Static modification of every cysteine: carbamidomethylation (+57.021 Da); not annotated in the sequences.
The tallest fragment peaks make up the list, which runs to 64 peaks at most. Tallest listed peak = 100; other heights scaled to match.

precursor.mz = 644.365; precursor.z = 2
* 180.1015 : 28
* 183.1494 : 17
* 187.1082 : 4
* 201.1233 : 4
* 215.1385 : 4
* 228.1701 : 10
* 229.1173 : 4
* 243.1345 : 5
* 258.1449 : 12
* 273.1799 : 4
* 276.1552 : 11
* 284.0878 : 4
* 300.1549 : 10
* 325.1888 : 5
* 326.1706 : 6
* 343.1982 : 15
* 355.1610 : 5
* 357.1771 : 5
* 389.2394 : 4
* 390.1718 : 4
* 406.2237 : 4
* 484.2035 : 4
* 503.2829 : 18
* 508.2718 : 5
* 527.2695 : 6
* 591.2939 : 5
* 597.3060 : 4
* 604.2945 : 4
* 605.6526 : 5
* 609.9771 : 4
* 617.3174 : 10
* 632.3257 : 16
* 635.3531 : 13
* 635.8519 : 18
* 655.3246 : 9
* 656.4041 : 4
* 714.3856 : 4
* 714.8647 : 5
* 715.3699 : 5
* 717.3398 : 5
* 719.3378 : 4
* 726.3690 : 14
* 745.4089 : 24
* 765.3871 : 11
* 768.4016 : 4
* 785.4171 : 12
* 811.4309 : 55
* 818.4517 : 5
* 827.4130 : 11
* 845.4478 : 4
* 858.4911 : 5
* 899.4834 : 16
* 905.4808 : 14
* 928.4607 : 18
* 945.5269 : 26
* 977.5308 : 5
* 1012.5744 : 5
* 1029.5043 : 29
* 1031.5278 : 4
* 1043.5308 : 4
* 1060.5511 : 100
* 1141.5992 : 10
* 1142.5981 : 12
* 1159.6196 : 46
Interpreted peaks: 276.16 = y2 | 389.24 = y3 | 503.28 = y4 | 632.33 = y5 | 745.41 = y6 | 858.49 = y7 | 945.53 = y8 | 1060.55 = y9 | 1159.62 = y10 | 228.17 = b2 | 343.20 = b3 | 656.40 = b6 | 899.48 = b8 | 1012.57 = b9 | 1141.60 = b10 | 258.14 = y2-H2O | 1043.53 = y9-NH3 | 1142.60 = y10-NH3 | 325.19 = b3-H2O | 326.17 = b3-NH3 | 635.35 = p-H2O 2+ | 635.85 = p-NH3 2+ | 201.12 = internal SL | 215.14 = internal LE-CO | 243.13 = internal LE | 357.18 = internal LEN
Putative IDs: {"KVDSLLENLEK": "confident, 99%"}
Modifications: none | Elemental formula: C56H98N14O20 | Residues the ladder does not order: none

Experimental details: The material is from Homo sapiens. Recorded for this sample: run type: fraction series; material: cell lysate tryptic digest; method: 2D SCX-RP UHPLC-MS/MS, long gradients; fraction: SCX 50 mM salt step. The data were collected using HCD fragmentation.